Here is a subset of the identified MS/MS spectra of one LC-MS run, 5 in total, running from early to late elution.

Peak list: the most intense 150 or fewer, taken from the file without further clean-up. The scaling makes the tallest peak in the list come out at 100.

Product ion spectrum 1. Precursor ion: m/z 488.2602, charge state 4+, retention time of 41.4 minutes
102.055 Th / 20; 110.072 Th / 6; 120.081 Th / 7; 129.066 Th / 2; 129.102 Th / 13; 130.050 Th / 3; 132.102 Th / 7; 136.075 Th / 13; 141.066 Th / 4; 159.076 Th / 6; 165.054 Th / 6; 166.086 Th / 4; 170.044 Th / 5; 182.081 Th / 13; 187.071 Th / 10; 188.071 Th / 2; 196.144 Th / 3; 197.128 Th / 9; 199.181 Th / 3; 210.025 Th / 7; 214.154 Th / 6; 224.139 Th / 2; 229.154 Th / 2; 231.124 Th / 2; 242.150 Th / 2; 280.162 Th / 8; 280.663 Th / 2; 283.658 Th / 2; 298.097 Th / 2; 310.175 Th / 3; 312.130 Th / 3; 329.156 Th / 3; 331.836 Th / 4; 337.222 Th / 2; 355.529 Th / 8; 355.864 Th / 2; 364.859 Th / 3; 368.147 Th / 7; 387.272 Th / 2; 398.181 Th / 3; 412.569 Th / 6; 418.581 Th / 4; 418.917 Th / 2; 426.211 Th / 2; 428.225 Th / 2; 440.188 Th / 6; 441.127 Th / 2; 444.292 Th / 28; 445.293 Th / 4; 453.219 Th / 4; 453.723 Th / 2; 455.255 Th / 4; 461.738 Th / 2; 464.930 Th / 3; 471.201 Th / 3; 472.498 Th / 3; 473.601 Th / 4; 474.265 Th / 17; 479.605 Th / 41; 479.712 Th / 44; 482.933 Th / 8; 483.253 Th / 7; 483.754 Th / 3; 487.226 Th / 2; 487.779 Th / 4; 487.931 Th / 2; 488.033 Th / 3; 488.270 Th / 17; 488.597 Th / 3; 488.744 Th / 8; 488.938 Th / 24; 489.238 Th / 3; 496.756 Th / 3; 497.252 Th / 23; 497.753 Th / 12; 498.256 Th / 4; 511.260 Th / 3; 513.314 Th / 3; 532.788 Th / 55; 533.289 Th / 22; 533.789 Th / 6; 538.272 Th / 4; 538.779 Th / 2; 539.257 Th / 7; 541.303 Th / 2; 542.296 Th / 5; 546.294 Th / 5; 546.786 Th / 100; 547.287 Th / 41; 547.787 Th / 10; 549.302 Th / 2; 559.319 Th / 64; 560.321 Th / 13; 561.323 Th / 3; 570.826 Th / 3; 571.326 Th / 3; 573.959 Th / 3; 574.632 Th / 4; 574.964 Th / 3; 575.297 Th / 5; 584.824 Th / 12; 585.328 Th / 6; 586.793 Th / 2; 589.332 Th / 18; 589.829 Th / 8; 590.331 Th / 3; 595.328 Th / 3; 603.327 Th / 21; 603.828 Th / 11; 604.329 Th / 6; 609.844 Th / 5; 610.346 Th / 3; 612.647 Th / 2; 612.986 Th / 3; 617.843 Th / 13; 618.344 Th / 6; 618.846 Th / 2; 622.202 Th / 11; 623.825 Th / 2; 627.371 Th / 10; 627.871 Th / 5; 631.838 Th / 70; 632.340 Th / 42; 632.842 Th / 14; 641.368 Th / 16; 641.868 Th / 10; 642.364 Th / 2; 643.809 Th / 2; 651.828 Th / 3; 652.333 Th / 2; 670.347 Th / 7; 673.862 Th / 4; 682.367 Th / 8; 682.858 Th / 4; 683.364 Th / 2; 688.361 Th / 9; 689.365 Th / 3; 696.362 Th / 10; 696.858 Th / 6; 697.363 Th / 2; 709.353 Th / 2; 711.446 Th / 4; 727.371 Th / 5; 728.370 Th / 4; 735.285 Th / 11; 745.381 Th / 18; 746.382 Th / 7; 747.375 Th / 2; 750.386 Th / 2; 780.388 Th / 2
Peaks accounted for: 102.055 -> immonium E; 110.072 -> immonium H; 132.102 -> y1; 159.076 -> int GE-28; 187.071 -> int GE; 242.150 -> int AAV; 280.162 -> y5^2; 280.663 -> y5^2+i; 329.156 -> int N(+0.98)GR; 331.836 -> b9^3; 364.859 -> b10^3; 387.272 -> y3; 426.211 -> b7^2; 428.225 -> int N(+0.98)GRV; 444.292 -> y4; 445.293 -> y4+i; 453.219 -> b8-17^2; 453.723 -> b8-17^2+i; 461.738 -> b8^2; 497.252 -> b9^2; 497.753 -> b9^2+i; 498.256 -> b9^2+2i; 538.272 -> b10-17^2; 541.303 -> y11-18^2; 542.296 -> y5-17; 546.786 -> b10^2; 547.287 -> b10^2+i; 547.787 -> b10^2+2i; 559.319 -> y5; 560.321 -> y5+i; 561.323 -> y5+2i; 573.959 -> b16^3; 603.327 -> b11^2; 603.828 -> b11^2+i; 604.329 -> b11^2+2i; 631.838 -> b12^2; 632.340 -> b12^2+i; 632.842 -> b12^2+2i; 670.347 -> y6-18; 688.361 -> y6; 689.365 -> y6+i; 696.362 -> b13^2; 696.858 -> b13^2+i; 697.363 -> b13^2+2i; 727.371 -> y7-18; 728.370 -> y7-18+i; 745.381 -> y7; 746.382 -> y7+i
Putative peptide: SNERHARAAVLGEN(+0.98)GRVL
Confidence: very high, 99%
Formula: C80H136N30O27; Cleavages seen: 11 of 17; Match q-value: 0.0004

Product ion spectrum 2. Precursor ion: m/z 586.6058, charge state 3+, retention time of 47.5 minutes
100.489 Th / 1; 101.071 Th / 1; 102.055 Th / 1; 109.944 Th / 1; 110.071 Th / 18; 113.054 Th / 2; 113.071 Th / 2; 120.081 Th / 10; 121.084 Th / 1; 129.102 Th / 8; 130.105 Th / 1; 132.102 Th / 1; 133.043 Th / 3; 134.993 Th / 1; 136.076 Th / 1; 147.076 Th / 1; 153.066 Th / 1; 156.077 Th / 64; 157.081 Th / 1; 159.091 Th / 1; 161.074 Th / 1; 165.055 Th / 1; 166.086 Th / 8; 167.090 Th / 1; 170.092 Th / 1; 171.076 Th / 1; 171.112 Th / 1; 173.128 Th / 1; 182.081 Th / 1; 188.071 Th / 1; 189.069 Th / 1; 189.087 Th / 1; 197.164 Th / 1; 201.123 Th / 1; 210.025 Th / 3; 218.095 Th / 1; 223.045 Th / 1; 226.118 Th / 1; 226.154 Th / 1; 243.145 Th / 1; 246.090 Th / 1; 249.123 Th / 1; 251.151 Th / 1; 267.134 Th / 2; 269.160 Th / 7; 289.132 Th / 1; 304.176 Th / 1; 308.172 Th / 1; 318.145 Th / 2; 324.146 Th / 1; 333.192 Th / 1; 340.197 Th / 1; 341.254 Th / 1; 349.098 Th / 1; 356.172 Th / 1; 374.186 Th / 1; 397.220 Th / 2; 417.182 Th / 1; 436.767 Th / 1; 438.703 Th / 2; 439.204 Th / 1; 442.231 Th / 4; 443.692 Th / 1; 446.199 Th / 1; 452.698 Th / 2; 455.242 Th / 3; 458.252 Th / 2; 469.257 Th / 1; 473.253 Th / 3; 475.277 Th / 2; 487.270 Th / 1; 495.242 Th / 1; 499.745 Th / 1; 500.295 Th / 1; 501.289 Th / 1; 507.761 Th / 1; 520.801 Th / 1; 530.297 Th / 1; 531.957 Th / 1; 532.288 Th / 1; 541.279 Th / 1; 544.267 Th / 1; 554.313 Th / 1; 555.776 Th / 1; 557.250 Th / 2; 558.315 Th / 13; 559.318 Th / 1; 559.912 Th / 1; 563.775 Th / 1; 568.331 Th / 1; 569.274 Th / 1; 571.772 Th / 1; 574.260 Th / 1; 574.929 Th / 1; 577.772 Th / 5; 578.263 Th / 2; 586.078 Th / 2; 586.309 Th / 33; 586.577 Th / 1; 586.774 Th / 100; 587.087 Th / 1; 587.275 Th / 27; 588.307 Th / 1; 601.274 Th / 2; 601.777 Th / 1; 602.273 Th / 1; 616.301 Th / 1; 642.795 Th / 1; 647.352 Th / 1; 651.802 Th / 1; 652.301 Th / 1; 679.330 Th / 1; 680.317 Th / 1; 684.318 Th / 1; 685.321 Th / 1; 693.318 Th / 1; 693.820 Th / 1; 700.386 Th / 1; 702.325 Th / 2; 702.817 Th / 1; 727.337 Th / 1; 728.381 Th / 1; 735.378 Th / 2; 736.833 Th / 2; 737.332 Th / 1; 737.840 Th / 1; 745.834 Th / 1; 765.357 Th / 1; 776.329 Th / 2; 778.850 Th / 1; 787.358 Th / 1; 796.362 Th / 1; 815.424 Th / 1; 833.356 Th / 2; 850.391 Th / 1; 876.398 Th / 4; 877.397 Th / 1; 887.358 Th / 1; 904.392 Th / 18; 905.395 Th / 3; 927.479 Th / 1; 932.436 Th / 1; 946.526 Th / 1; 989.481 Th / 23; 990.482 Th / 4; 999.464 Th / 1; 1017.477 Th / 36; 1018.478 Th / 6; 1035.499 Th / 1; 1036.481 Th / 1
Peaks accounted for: 102.055 -> immonium E; 120.081 -> immonium F; 121.084 -> immonium F+i; 133.043 -> immonium C(cam); 161.074 -> a2; 166.086 -> y1; 167.090 -> y1+i; 189.069 -> b2; 249.123 -> y2-18; 267.134 -> y2; 349.098 -> b3; 601.274 -> b11^2; 601.777 -> b11^2+i; 602.273 -> b11^2+2i; 642.795 -> b12-18^2; 651.802 -> b12^2; 652.301 -> b12^2+i; 693.318 -> b13-18^2; 693.820 -> b13-18^2+i; 702.325 -> b13^2; 736.833 -> b14-18^2; 737.332 -> b14-18^2+i; 737.840 -> b14-18^2+2i; 745.834 -> b14^2; 787.358 -> b15-18^2; 796.362 -> b15^2; 850.391 -> y15^2; 932.436 -> b8
Putative peptide: GMC(+57.02)KEGLRPGDTTSTF at M+1
Confidence: high, 90%
Formula: C72H117N21O26S2; Cleavages seen: 9 of 15; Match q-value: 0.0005

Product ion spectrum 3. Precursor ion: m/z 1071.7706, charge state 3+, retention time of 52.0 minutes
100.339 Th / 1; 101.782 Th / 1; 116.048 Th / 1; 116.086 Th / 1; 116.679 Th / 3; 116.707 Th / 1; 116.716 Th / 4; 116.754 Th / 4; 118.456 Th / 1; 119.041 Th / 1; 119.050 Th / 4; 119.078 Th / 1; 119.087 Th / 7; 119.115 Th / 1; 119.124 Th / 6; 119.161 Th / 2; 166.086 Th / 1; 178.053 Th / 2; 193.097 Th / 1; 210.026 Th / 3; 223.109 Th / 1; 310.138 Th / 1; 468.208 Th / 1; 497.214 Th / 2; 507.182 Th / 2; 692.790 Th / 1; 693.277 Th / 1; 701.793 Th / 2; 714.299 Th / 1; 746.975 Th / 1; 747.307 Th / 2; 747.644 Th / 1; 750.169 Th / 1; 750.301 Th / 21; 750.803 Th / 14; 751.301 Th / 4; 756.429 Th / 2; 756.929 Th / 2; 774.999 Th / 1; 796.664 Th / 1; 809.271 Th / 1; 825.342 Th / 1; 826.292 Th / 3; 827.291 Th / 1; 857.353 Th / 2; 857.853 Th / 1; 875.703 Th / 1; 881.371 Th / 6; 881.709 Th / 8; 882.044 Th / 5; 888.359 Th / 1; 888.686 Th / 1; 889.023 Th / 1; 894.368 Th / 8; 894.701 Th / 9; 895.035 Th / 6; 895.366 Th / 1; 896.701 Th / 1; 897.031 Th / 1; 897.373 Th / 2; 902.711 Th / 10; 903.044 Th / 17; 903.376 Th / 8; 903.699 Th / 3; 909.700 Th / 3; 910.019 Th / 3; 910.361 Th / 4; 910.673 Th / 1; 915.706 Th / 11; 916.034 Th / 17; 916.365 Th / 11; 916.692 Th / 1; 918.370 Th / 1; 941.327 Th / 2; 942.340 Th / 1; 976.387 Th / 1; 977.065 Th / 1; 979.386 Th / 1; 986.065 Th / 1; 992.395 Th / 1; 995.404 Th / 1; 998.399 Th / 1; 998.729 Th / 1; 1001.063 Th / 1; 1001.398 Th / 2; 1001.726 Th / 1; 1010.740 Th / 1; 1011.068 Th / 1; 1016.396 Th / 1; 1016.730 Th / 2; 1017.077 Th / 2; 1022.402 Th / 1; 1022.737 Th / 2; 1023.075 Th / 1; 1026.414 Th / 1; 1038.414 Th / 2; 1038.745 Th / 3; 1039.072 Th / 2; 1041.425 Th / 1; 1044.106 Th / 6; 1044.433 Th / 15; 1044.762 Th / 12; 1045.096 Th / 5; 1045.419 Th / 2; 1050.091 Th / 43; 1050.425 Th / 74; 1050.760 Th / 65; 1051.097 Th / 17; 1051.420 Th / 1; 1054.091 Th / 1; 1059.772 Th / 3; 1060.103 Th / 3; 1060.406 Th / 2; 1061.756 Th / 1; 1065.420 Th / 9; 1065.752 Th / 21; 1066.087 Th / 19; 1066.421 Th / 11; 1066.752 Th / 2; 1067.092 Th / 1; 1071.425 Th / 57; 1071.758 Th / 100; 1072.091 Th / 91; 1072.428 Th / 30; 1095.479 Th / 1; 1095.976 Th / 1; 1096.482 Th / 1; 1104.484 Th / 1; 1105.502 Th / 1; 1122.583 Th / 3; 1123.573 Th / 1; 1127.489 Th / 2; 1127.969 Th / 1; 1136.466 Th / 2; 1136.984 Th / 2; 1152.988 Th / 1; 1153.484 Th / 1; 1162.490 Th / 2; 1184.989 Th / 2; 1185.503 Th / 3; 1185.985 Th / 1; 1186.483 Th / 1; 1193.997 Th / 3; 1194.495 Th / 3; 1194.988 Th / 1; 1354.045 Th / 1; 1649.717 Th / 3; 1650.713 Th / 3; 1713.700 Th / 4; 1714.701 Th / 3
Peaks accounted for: 166.086 -> y1; 193.097 -> a2; 223.109 -> y2; 310.138 -> y3; 468.208 -> y5; 507.182 -> b5; 692.790 -> b12^2; 693.277 -> y8-18; 750.301 -> b13^2; 750.803 -> b13^2+i; 751.301 -> b13^2+2i; 809.271 -> b8-17; 825.342 -> y10; 826.292 -> b8; 827.291 -> b8+i; 857.353 -> y19^2; 857.853 -> y19^2+i; 941.327 -> b9; 1065.420 -> precursor-18^3; 1065.752 -> precursor-17^3; 1066.087 -> precursor-17^3+i; 1066.421 -> precursor-17^3+2i; 1066.752 -> precursor-17^3+3i; 1127.489 -> y23-18^2; 1127.969 -> y23-17^2; 1184.989 -> y24-18^2; 1193.997 -> y24^2; 1194.495 -> y24^2+i; 1194.988 -> y24^2+2i; 1713.700 -> y19; 1714.701 -> y19+i
Putative peptide: GYGNDGFDDRMRDGRGM(+15.99)GGHGYGGAGDASSGF at M+1
Confidence: high, 90%
Formula: C130H186N44O49S2; Cleavages seen: 10 of 31; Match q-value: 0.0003

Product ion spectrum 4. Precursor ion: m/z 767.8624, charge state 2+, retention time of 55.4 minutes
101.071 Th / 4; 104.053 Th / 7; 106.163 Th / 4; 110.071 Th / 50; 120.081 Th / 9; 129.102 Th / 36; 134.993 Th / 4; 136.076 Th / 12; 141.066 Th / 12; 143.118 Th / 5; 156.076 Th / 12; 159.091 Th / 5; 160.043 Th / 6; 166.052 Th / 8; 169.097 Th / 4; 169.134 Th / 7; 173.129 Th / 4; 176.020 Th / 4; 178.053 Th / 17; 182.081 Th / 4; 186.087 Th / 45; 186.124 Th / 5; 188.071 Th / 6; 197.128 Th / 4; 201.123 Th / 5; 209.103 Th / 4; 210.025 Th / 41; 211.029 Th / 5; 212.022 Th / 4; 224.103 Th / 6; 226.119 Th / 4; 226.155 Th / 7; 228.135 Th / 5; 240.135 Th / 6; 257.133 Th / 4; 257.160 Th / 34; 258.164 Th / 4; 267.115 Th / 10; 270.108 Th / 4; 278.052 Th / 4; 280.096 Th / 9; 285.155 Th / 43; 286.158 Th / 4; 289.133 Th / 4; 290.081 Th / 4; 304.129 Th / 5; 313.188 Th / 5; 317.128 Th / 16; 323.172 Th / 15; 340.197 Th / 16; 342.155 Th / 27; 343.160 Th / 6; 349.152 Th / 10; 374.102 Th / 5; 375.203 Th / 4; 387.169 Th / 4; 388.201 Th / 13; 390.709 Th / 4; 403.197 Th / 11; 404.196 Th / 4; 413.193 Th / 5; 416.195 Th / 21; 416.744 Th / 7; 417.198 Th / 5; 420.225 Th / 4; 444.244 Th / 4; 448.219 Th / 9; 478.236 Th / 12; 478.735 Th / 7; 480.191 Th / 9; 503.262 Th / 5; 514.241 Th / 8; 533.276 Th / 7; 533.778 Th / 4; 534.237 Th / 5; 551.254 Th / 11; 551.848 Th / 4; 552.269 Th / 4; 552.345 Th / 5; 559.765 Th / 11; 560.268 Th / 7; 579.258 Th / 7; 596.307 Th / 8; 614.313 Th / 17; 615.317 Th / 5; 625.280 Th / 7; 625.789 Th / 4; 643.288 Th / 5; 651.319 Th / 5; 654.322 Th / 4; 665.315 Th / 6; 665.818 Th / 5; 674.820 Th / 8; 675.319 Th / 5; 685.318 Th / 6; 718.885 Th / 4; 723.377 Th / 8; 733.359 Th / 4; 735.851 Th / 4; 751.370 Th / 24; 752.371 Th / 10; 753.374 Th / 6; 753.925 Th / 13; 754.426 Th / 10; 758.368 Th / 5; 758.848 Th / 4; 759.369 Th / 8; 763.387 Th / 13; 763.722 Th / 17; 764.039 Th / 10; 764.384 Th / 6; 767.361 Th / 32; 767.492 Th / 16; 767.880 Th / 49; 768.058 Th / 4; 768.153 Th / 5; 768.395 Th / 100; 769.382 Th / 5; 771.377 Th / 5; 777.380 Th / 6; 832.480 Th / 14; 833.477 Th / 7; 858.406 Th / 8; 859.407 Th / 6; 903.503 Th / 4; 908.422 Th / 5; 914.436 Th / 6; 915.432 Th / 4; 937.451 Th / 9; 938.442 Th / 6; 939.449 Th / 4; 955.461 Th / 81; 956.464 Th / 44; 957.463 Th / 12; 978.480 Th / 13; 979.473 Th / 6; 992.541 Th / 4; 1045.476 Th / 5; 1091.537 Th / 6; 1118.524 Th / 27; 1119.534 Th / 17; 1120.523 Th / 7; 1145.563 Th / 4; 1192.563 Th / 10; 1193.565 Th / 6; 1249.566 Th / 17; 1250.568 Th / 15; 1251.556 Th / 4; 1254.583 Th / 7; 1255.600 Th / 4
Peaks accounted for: 104.053 -> immonium M; 110.071 -> immonium H; 136.076 -> immonium Y; 159.091 -> immonium W; 186.087 -> b3; 209.103 -> int AH; 228.135 -> int GAV; 257.160 -> a4; 258.164 -> a4+i; 285.155 -> b4; 286.158 -> b4+i; 313.188 -> int PSK; 342.155 -> y2; 343.160 -> y2+i; 388.201 -> a5; 413.193 -> y3; 416.195 -> b5; 417.198 -> b5+i; 478.236 -> y8^2; 478.735 -> y8^2+i; 514.241 -> y4; 551.254 -> y9-17^2; 559.765 -> y9^2; 560.268 -> y9^2+i; 579.258 -> b6; 614.313 -> int PSKETA; 615.317 -> int PSKETA+i; 625.280 -> y10^2; 643.288 -> y5; 665.315 -> b13^2; 665.818 -> b13^2+i; 674.820 -> y11^2; 675.319 -> y11^2+i; 758.848 -> precursor-17^2; 767.361 -> precursor^2; 771.377 -> y6; 858.406 -> y7; 859.407 -> y7+i; 937.451 -> y8-18; 938.442 -> y8-17; 939.449 -> y8-17+i; 955.461 -> y8; 956.464 -> y8+i; 957.463 -> y8+2i; 1118.524 -> y9; 1119.534 -> y9+i; 1192.563 -> b12; 1193.565 -> b12+i; 1249.566 -> y10; 1250.568 -> y10+i
Putative peptide: GGAVMYPSKETAHW at M+1
Confidence: very high, 99%
Formula: C69H100N18O20S; Cleavages seen: 11 of 13; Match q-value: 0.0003

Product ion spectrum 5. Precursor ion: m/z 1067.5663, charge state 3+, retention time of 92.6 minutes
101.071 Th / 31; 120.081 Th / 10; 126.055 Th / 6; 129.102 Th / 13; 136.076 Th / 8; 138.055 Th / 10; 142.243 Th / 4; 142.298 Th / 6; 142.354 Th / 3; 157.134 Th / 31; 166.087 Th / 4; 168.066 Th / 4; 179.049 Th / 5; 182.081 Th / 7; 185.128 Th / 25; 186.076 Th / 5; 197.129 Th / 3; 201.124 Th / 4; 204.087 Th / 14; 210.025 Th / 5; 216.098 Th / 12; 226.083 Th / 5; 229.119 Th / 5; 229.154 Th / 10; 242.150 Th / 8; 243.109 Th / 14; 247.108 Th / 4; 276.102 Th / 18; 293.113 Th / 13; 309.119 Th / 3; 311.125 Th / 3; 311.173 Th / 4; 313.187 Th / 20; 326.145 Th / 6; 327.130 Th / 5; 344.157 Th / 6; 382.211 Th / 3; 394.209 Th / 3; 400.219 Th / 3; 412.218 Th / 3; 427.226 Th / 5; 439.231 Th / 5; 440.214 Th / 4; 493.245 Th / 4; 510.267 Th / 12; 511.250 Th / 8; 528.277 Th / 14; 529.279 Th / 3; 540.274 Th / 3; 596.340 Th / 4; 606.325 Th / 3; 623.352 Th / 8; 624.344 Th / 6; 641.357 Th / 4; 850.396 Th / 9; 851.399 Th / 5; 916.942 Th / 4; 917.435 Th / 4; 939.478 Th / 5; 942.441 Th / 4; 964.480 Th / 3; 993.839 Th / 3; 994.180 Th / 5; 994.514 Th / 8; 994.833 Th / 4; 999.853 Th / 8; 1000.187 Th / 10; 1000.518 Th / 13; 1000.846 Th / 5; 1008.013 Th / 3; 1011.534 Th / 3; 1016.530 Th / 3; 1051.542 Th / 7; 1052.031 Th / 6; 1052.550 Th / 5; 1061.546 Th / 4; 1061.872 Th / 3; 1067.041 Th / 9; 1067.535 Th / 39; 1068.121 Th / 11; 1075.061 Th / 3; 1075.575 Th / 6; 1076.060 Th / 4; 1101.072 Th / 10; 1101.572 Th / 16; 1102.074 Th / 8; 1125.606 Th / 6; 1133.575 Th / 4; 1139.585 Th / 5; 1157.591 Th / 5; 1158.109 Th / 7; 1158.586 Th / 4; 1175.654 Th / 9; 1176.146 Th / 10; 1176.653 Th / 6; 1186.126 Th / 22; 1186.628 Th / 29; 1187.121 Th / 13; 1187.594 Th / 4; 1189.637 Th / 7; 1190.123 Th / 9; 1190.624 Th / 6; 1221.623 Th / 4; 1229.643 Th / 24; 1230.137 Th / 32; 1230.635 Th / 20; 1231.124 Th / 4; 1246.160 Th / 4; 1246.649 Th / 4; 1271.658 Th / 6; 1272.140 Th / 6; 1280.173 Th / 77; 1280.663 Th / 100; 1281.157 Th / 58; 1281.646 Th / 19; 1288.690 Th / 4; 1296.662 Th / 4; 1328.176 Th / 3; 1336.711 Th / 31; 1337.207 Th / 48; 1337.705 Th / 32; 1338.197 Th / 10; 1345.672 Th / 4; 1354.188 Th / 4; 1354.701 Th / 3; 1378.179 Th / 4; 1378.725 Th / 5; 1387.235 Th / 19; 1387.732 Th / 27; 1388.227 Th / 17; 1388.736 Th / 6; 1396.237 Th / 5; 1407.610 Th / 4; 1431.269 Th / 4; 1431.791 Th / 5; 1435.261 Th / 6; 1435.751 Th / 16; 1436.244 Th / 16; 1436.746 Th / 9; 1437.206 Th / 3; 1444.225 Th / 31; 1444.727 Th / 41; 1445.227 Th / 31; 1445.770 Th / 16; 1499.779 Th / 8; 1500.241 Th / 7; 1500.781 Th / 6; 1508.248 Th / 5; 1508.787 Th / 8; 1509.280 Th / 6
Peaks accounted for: 101.071 -> immonium Q; 136.076 -> immonium Y; 157.134 -> a2; 182.081 -> y1; 185.128 -> b2; 201.124 -> int DL-28; 216.098 -> int NT; 229.119 -> int DL; 242.150 -> int LQ; 243.109 -> int QN; 293.113 -> y2-18; 311.125 -> y2; 313.187 -> b3; 326.145 -> int QNT-18; 344.157 -> int QNT; 427.226 -> b4; 510.267 -> b5-18; 511.250 -> b5-17; 528.277 -> b5; 529.279 -> b5+i; 540.274 -> int PQTNV; 623.352 -> b6-18; 624.344 -> b6-17; 641.357 -> b6; 850.396 -> y7; 851.399 -> y7+i; 1008.013 -> y18^2; 1051.542 -> y19^2; 1061.546 -> precursor-17^3; 1061.872 -> precursor-17^3+i; 1101.072 -> y20^2; 1101.572 -> y20^2+i; 1102.074 -> y20^2+2i; 1133.575 -> y10; 1157.591 -> y21^2; 1175.654 -> b23^2; 1176.146 -> b23^2+i; 1176.653 -> b23^2+2i; 1186.126 -> y22^2; 1186.628 -> y22^2+i; 1187.121 -> y22^2+2i; 1229.643 -> y23^2; 1230.137 -> y23^2+i; 1230.635 -> y23^2+2i; 1271.658 -> y24-17^2; 1280.173 -> y24^2; 1280.663 -> y24^2+i; 1281.157 -> y24^2+2i; 1336.711 -> y25^2; 1337.207 -> y25^2+i; 1337.705 -> y25^2+2i; 1338.197 -> y25^2+3i; 1378.725 -> y26-17^2; 1387.235 -> y26^2; 1387.732 -> y26^2+i; 1388.227 -> y26^2+2i; 1388.736 -> y26^2+3i; 1435.261 -> y27-18^2; 1435.751 -> y27-17^2; 1436.244 -> y27-17^2+i; 1436.746 -> y27-17^2+2i; 1444.225 -> y27^2; 1444.727 -> y27^2+i; 1445.227 -> y27^2+2i; 1499.779 -> y28-17^2
Putative peptide: ALQNTITSGIVSSAQRPARDLGLPQTNVEY at M+1
Confidence: high, 90%
Formula: C137H227N41O47; Cleavages seen: 15 of 29; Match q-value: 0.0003

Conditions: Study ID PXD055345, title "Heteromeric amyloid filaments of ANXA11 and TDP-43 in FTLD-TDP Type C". Source species: Homo sapiens. Conditions of this sample: material: prefrontal cortex, sarkosyl-insoluble filament extract; clinical group: FTLD-TDP type C; extract: sarkosyl-insoluble, chymotrypsin digest; fraction: 3. Proteins were subjected to digestion with chymotrypsin. Acquired on Q Exactive Plus with HCD.